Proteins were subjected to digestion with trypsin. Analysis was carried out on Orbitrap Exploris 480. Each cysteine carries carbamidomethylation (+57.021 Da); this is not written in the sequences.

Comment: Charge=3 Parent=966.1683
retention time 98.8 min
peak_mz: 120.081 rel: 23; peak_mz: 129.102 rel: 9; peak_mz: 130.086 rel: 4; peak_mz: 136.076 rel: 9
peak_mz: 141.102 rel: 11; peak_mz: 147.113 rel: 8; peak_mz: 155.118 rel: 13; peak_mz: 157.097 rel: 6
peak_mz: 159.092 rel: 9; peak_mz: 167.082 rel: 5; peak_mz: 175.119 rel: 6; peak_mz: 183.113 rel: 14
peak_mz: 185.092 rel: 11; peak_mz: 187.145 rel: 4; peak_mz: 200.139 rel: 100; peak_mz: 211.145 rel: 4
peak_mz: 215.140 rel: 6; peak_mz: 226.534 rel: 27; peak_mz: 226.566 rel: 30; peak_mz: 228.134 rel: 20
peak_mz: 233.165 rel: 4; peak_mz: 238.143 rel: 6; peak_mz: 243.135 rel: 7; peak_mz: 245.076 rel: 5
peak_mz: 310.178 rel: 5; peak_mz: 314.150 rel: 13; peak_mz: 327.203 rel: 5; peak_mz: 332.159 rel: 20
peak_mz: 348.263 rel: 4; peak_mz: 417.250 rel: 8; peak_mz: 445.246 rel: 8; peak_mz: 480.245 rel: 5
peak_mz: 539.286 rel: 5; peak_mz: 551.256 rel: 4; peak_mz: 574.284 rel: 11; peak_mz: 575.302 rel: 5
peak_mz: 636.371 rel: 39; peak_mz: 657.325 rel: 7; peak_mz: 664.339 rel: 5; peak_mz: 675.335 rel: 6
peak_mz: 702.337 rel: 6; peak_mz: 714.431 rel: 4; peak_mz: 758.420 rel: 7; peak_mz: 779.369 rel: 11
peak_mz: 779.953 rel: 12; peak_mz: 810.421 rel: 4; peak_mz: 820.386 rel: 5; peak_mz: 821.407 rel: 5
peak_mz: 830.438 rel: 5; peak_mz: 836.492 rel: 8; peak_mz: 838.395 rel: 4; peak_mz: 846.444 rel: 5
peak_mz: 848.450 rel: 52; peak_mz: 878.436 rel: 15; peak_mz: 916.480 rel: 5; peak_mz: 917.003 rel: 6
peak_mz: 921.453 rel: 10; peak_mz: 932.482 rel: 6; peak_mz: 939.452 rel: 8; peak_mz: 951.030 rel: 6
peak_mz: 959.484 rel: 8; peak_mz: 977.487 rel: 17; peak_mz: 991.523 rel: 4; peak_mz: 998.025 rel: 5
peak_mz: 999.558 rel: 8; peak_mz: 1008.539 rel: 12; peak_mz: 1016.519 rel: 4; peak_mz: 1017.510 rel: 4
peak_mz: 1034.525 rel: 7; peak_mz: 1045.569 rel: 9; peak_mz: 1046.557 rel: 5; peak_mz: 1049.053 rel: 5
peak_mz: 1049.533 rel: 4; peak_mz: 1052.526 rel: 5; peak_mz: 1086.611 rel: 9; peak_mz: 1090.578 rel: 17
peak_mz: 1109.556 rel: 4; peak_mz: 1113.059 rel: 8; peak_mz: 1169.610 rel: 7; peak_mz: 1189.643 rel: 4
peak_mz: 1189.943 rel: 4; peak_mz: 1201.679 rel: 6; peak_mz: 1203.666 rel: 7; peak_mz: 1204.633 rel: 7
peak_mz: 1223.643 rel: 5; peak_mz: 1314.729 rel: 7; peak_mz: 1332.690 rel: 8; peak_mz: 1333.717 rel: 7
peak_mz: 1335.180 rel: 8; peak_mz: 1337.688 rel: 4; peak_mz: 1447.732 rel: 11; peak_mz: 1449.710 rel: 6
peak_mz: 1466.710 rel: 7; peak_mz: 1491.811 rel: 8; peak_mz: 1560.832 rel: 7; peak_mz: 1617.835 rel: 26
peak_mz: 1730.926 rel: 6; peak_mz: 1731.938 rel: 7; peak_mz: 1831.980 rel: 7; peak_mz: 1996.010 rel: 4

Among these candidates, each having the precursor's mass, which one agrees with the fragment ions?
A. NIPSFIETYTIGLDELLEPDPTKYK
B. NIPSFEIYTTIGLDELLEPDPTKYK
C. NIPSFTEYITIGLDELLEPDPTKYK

A
Matched fragment ions of the b and y series: 19 for A, 17 for B and 17 for C.

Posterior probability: 0.99
Identified fragments:
120.081: F immonium
129.102: y1-H2O
130.086: y1-NH3
136.076: Y immonium
147.113: y1
157.097: int. PS-CO
167.082: int. PS-H2O
185.092: int. PS
187.145: int. TI-CO
200.139: a2
211.145: int. IP
215.140: int. TI
228.134: b2
243.135: int. IE
245.076: int. DE
310.178: y2
314.150: int. PSF-H2O
327.203: int. PTK
332.159: int. PSF
445.246: int. IPSF
480.245: y8-H2O²⁺
574.284: int. PSFIE
636.371: y5
675.335: int. PSFIET
830.438: y7-H2O
848.450: y7
916.480: y16²⁺
959.484: y8-H2O
977.487: y8
998.025: y17²⁺
1090.578: y9
1113.059: y19²⁺
1169.610: y20²⁺
1203.666: y10
1332.690: y11
1335.180: y23²⁺
1447.732: y12
1560.832: y13
1617.835: y14
1730.926: y15
1731.938: y15+i
1831.980: y16